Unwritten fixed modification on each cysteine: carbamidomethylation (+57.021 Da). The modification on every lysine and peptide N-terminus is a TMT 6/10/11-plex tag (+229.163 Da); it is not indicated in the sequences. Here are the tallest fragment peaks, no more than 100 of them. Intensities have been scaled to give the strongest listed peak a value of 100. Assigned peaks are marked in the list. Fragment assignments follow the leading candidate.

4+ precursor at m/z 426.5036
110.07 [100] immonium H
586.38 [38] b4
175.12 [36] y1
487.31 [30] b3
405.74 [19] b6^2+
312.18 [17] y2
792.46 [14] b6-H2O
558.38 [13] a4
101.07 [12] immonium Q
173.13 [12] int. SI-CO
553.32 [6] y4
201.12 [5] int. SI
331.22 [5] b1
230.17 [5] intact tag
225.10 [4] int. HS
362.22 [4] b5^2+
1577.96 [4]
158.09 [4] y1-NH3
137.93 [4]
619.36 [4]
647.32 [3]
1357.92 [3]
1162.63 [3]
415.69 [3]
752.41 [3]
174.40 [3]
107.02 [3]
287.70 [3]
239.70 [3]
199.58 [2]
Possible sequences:
1) TVGVHSIVQQLHR: 99%
Modified residues: only the fixed ones; Molecular formula: C72[13C]4H128N23[15N]O20; Calculated monoisotopic mass: 1701.9841 Da; Precursor mass error: +0.7 ppm; Share of listed intensity explained: 89%; Bond coverage: 8 of 12; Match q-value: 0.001; Termini: one end was not made by the enzyme

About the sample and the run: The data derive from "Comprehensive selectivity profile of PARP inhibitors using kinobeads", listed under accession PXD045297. The sample under study is from Homo sapiens. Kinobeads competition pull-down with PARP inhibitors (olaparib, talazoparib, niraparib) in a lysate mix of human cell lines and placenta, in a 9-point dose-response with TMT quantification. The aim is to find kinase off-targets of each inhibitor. Sample conditions: material: lysate mix of HEK293, K-562, HepG2 cells and placenta; method: kinobeads pull-down, TMT labelled. Peptides were produced with trypsin as the protease.